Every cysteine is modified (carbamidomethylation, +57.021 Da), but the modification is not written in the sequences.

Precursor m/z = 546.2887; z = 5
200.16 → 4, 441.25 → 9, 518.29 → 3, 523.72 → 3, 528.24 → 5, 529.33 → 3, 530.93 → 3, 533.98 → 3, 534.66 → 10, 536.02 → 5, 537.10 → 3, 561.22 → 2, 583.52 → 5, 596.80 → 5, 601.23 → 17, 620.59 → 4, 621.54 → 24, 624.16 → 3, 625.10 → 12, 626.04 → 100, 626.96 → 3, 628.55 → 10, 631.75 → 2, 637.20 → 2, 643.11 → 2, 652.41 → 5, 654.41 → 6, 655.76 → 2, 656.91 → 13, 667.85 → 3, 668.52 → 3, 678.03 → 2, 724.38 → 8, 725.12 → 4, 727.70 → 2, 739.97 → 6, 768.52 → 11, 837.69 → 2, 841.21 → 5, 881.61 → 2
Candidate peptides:
- NIVAHHEAGHTIIGMVLDEAEVVHK(+8) (0.65)
- other (0.35)
Ions assigned: y12++ = 667.85, y13++ = 724.38, y5-H2O+ = 601.23, b5-NH3+ = 518.29, b6-H2O+ = 654.41, a2+ = 200.16

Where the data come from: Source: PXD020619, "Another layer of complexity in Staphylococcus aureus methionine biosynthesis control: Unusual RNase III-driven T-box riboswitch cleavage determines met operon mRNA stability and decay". The sample originates from Staphylococcus aureus subsp. aureus str. Newman. Enzyme: trypsin. Acquired with CID fragmentation. Fragments were measured at unit resolution, so match them within 0.5 m/z.